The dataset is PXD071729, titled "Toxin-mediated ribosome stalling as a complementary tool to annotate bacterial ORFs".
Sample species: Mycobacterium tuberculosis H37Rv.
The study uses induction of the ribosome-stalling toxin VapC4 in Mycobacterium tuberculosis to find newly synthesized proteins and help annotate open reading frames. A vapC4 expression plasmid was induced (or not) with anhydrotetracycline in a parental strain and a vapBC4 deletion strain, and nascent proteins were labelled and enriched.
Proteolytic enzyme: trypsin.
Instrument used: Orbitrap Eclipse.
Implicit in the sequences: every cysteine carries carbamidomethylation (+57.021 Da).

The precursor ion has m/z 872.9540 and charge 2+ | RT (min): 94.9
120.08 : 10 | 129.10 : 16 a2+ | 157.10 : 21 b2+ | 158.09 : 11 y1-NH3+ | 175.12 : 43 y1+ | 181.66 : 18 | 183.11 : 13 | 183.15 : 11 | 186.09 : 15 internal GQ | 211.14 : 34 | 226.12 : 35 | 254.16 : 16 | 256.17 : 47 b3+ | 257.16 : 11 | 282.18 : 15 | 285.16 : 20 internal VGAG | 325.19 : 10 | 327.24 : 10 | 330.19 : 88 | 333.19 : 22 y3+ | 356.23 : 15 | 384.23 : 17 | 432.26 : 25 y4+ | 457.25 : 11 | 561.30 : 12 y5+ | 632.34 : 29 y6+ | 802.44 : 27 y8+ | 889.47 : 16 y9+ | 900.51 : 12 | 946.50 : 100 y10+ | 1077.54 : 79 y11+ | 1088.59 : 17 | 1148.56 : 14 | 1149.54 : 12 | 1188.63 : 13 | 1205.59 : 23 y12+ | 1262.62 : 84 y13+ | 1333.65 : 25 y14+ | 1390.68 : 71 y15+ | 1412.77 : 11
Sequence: VGVVGAGQMGSGIAEVSAR
Estimated confidence: very high
Elemental formula: C72H125N23O25S; Mass error: -0.2 ppm; Backbone bonds with an ion: 15 of 18; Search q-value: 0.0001; From protein: 3-hydroxybutyryl-CoA dehydrogenase (fadB2, P9WNP7); Residues: 8-26; Protein's organism: Mycobacterium tuberculosis; Precursor neutral mass: 1743.893 Da; Residues the ladder does not order: V1-G2, G12-I13, S17-A18